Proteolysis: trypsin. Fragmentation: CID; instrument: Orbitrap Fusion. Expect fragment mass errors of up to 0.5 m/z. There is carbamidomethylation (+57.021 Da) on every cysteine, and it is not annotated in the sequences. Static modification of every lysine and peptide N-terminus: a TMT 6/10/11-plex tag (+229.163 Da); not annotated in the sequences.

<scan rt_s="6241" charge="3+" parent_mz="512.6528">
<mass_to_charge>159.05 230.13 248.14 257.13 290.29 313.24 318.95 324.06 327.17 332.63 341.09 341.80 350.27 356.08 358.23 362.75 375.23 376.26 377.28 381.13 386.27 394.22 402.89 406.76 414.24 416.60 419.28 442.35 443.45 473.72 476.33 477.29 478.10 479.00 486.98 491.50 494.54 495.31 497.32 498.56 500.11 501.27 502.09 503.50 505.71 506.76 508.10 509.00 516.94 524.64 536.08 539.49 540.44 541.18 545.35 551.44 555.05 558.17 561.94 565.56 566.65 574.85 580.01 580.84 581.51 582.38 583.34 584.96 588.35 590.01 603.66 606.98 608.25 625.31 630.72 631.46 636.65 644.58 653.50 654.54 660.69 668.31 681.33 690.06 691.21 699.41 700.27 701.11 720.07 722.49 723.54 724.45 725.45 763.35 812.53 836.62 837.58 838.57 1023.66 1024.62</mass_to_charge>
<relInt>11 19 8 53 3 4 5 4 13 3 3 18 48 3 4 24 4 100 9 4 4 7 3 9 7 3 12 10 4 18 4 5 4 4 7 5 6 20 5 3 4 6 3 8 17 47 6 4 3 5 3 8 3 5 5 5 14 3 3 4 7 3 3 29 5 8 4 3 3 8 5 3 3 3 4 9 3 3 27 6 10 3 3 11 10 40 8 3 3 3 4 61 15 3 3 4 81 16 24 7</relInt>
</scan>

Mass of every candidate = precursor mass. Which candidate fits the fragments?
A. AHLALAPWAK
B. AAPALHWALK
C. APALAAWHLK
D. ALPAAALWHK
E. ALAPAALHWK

D (ALPAAALWHK).

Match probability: 99%
Matched peaks: y1 at 376.26, b7 at 837.58, b6 at 724.45, y2²⁺ at 257.13, y3²⁺ at 350.27, precursor-H2O³⁺ at 506.76, y3 at 699.41, b9²⁺ at 580.84, b5 at 653.50, b6²⁺ at 362.75, b8 at 1023.66, y2-H2O at 495.31, b7 M+1 at 838.57, b6 M+1 at 725.45, b5²⁺ at 327.17, b7²⁺ at 419.28, immonium W at 159.05, y5²⁺ at 442.35, y1 M+1 at 377.28, y4²⁺ at 406.76, y3 M+1 at 700.27, b4 at 582.38, b2 at 414.24, b8 M+1 at 1024.62, b5 M+1 at 654.54, b4 M+1 at 583.34, a2 at 386.27, y8²⁺ at 561.94, y4 at 812.53